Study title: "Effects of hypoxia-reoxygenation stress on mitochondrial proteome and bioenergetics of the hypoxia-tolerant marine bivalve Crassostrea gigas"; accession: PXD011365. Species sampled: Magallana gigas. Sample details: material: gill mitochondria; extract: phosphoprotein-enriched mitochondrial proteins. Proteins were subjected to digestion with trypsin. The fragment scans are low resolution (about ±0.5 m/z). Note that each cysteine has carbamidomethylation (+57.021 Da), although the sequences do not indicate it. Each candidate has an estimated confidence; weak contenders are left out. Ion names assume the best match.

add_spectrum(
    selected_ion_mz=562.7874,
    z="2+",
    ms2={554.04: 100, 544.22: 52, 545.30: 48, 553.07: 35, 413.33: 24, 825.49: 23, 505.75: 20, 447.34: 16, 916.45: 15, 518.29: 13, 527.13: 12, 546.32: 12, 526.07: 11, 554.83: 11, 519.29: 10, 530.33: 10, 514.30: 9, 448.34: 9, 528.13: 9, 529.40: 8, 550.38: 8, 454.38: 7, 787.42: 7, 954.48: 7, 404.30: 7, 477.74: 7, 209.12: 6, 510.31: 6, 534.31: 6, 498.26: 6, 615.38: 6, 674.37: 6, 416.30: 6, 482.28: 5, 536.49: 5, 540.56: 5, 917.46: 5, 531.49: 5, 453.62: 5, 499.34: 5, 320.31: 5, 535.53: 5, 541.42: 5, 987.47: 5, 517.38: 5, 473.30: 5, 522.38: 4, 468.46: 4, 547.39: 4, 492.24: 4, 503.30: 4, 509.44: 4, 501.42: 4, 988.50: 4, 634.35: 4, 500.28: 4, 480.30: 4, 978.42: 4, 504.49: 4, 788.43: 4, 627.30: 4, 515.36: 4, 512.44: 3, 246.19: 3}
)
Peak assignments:
| m/z | ion |
|---|---|
| 246.19 | y2 |
| 674.37 | y6 |
| 787.42 | y7 |
| 916.45 | y8 |
| 987.47 | y9 |
| 209.12 | b2 |
| 522.38 | b5 |
| 978.42 | b9 |
| 554.04 | precursor-H2O++ |
| 788.43 | y7 M+1 |
| 917.46 | y8 M+1 |
| 988.50 | y9 M+1 |
Ranking:
1) HAELANENVK: 0.99
Modified residues: none | Formula: C47H77N15O17 | Theoretical neutral mass: 1123.5622 Da | Measured neutral mass: 1123.560 Da | Order taken from the database: N6-N8